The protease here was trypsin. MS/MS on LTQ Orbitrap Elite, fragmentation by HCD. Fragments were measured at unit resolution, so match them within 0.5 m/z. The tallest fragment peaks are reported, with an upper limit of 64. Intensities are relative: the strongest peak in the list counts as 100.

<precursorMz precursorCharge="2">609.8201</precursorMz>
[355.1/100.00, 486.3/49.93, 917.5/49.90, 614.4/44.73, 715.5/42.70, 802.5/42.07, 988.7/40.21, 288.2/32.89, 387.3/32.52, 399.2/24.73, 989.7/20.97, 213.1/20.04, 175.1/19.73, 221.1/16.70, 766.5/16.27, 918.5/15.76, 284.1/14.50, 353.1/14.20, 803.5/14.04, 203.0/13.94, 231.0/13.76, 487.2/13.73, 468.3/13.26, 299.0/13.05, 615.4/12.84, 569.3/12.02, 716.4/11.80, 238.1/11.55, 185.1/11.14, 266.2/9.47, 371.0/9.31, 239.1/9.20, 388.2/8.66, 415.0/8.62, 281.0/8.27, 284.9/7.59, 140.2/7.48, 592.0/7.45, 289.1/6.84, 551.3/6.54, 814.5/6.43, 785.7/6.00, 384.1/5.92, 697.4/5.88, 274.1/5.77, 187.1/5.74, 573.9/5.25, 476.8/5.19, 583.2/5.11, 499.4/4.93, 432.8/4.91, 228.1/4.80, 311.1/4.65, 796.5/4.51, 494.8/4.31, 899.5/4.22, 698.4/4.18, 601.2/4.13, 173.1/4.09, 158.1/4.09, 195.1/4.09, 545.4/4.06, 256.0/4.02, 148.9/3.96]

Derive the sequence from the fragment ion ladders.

A neutral mass of 1217.626 Da follows from the precursor at m/z 609.8201 with charge 2+.

Reading from the C-terminal end, the y series starts at water plus a proton (19.018):
y1 175.1: +156.1 = R
y2 288.2: +113.1 = L/I
y3 387.3: +99.1 = V
y4 486.3: +99.0 = V
y5 614.4: +128.1 = K/Q
y6 715.5: +101.1 = T
y7 802.5: +87.0 = S
y8 917.5: +115.0 = D
y9 988.7: +71.2 = A
Difference between MH+ and the last y ion: 229.9 = a gap consistent with D + D, or E + T, or M + V

Reading, N- to C-terminus: (229.9 Da)ADST(K/Q)VVLR (unresolved stretches are given as masses). L = Leu or Ile.

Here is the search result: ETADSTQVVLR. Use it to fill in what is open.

229.9: ET, 230.090 by calculation
Whole peptide: calculated 1217.625 Da, measured 1217.626.

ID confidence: near certain, 99%
Fragment assignments: y1-17 = 158.1; y1 = 175.1; a2 = 203.0; b2-18 = 213.1; b2 = 231.0; a3 = 274.1; b3-18 = 284.1; y2 = 288.2; y3 = 387.3; y3 iso1 = 388.2; b4-18 = 399.2; y4-18 = 468.3; y4 = 486.3; y4 iso1 = 487.2; y9^2+ = 494.8; y10^2+ = 545.4; y5 = 614.4; y5 iso1 = 615.4; y6-18 = 697.4; y6 = 715.5; y6 iso1 = 716.4; y7 = 802.5; y7 iso1 = 803.5; b8-18 = 814.5; y8-18 = 899.5; y8 = 917.5; y8 iso1 = 918.5; y9 = 988.7; y9 iso1 = 989.7